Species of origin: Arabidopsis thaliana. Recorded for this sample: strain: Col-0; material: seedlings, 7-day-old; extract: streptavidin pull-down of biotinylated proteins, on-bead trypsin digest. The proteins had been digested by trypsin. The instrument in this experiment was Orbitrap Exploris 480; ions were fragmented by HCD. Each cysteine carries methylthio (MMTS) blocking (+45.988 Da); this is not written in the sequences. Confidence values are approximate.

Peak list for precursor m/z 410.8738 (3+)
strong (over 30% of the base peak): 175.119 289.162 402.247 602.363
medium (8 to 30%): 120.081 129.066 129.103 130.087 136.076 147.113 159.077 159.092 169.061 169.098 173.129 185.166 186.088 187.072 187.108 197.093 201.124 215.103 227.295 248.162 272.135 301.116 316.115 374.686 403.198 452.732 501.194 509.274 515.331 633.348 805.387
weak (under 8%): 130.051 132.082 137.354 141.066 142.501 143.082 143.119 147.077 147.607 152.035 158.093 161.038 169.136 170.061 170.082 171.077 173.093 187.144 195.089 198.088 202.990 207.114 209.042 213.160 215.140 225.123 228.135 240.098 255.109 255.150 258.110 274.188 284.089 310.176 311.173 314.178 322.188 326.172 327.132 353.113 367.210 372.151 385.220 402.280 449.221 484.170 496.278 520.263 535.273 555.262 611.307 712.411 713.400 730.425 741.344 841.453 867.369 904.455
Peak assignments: 158.093 a2; 169.061 b2-NH3; 175.119 y1; 186.088 b2; 272.135 y2-NH3; 284.089 b3-NH3; 289.162 y2; 301.116 b3; 316.115 internal-DAE; 372.151 b4; 385.220 y3-NH3; 402.247 y3; 484.170 b5-NH3; 501.194 b5; 515.331 y4; 602.363 y5; 712.411 y6-H2O; 713.400 y6-NH3; 730.425 y6; 841.453 y7-H2O
Interpretation: GQDAEQSLLNR 0.99
Mods: none
Molecular formula: C49H83N17O20
Precursor mass error: -0.4 ppm
Cleavages seen: 9 of 10
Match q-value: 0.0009
Measured neutral mass: 1229.600 Da
Residues the ladder does not order: G1-Q2